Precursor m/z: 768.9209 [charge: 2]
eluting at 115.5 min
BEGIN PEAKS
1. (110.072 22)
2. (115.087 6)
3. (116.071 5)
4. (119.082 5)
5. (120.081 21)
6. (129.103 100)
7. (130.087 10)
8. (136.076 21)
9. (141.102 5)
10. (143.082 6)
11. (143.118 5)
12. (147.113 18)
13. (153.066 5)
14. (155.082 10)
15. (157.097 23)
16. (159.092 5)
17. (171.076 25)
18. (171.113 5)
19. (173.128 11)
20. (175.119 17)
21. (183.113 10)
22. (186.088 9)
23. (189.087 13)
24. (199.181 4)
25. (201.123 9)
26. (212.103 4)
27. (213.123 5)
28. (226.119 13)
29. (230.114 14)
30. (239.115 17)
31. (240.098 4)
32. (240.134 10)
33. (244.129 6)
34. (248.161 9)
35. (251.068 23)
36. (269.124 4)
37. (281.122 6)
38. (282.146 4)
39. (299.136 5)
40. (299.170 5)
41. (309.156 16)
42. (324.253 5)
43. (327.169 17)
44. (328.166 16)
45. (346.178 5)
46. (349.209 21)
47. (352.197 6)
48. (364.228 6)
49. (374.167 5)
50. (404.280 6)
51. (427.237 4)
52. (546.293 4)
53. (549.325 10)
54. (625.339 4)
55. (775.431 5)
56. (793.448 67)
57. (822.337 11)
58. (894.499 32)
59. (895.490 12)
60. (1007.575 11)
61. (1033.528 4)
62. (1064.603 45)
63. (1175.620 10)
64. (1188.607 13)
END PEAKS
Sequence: GVSTQGLTPFTVTTK, very strong
Mods: none; Formula: C68H113N17O23; Calculated monoisotopic mass: 1535.8195 Da; Protein: IgGFc-binding protein (FCGBP, Q9Y6R7); Organism: Homo sapiens; Order not shown by the fragments: G1-V2, T4-Q5, P9-F10, T11-V12
Marked peaks: [(129.103, "a2"), (793.448, "y7"), (1064.603, "y10"), (894.499, "y8"), (171.076, "int. ST-H2O"), (157.097, "b2"), (120.081, "immonium F"), (349.209, "y3"), (147.113, "y1"), (327.169, "b4-H2O"), (328.166, "int. TPF-H2O"), (230.114, "int. TQ"), (189.087, "int. ST"), (226.119, "b3-H2O"), (1007.575, "y9"), (173.128, "int. TV-CO"), (183.113, "int. TV-H2O"), (1175.620, "y11-NH3"), (130.087, "y1-NH3"), (549.325, "y5"), (248.161, "y2"), (186.088, "int. QG"), (201.123, "int. TV"), (244.129, "b3"), (775.431, "y7-H2O"), (299.170, "int. QGL"), (143.118, "int. GL-CO"), (374.167, "int. STQG"), (171.113, "int. GL"), (346.178, "int. TPF"), (625.339, "b7-H2O"), (212.103, "int. TQ-H2O"), (546.293, "int. PFTVT")]

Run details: Source organism: Homo sapiens. Recorded for this sample: material: colon mucosa biopsy; clinical group: rheumatoid arthritis, gastrointestinal healthy; method: label-free LC-MS/MS, Q Exactive Plus, positive DDA. Fragmented by HCD.